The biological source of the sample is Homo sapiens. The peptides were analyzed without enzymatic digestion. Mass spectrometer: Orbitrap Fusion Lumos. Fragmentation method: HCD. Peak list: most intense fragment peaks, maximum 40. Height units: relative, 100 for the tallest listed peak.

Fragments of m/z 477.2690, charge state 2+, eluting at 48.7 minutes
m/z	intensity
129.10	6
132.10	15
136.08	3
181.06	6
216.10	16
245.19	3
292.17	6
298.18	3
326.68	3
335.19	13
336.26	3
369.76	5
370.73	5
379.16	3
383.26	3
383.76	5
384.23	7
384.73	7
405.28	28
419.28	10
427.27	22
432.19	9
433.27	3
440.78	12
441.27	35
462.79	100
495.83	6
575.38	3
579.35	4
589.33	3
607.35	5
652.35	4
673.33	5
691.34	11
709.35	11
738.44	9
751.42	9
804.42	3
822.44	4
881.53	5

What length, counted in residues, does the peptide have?
8 residues in total.

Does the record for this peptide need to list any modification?
No, none to report.

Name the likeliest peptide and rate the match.
SQYKTTIL [0.98]

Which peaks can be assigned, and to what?
132.10	y1
136.08	Imm-Y
216.10	b2
245.19	y2
379.16	b3
575.38	y5
691.34	b6-H2O
709.35	b6
738.44	y6
804.42	b7-H2O
822.44	b7

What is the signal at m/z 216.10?
For m/z 216.10, the assignment is b2: the first 2 residues (SQ), charge 1+.

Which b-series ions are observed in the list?
b2, b3, b6 and b7.

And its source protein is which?
Dedicator of cytokinesis protein 2 (DOCK2, Q92608), residues 783 to 790.

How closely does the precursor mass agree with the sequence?
Since the calculated m/z is 477.2687, the error works out to +0.5 ppm.